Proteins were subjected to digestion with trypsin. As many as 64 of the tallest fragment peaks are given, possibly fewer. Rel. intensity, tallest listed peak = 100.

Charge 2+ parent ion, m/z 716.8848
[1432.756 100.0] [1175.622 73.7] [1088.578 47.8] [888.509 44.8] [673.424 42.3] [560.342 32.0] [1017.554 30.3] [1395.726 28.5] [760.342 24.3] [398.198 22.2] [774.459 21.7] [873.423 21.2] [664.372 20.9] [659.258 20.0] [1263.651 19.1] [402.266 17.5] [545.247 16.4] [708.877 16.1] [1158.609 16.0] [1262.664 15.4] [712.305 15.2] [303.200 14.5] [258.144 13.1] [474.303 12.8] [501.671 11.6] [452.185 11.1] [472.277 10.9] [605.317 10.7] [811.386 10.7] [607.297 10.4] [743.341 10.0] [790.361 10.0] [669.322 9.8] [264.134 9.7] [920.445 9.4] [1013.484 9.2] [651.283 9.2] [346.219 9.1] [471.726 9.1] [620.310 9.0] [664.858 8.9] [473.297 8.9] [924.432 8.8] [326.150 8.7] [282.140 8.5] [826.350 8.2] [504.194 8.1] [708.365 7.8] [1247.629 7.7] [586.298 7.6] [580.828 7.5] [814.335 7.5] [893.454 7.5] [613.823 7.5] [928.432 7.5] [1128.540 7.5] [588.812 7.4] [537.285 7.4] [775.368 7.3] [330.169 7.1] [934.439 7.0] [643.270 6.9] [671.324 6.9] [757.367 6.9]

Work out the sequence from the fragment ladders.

The neutral mass is 1431.755 Da for the 2+ precursor at m/z 716.8848.

y ladder, starting at 19.018 for water plus a proton, read from the C-terminus:
y ion 303.200: +284.182 = possibly K + R (order not shown)
y ion 402.266: +99.066 = V
y ion 473.297: +71.031 = A
y ion 560.342: +87.045 = S
y ion 673.424: +113.082 = L/I
y ion 774.459: +101.035 = T
y ion 888.509: +114.050 = N
y ion 1017.554: +129.045 = E
y ion 1088.578: +71.024 = A
y ion 1175.622: +87.044 = S
y ion 1262.664: +87.042 = S
Gap from the last y ion to MH+: 170.10 = L/I with the terminal +57.02

b ladder from the N-terminus, baseline proton = 1.007:
b2 258.144: +257.137 = possibly E + K, or R + T (order not shown)
b ion 545.247: +287.103 = an open gap
b ion 760.342: +215.095 = possibly N + T, or Q + S (order not shown)
b ion 873.423: +113.081 = L/I

What the steps support is [Carbamidomethyl]-LSSAENTLSAV<284.182>; they leave the rest open. I and L are not distinguished.

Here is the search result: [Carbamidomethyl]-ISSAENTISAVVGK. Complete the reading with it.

284.182 Da is VGK, whose residues add up to 284.185.
The peptide's calculated mass is 1431.757 Da.

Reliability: 85%
Matched peaks: 258.144 = b2; 303.200 = y3; 398.198 = b4-H2O; 402.266 = y4; 473.297 = y5; 545.247 = b5; 560.342 = y6; 673.424 = y7; 708.365 = precursor-NH3++; 760.342 = b7; 774.459 = y8; 873.423 = b8; 888.509 = y9; 1013.484 = b10-H2O; 1017.554 = y10; 1088.578 = y11; 1158.609 = y12-NH3; 1175.622 = y12; 1262.664 = y13; 1432.756 = precursor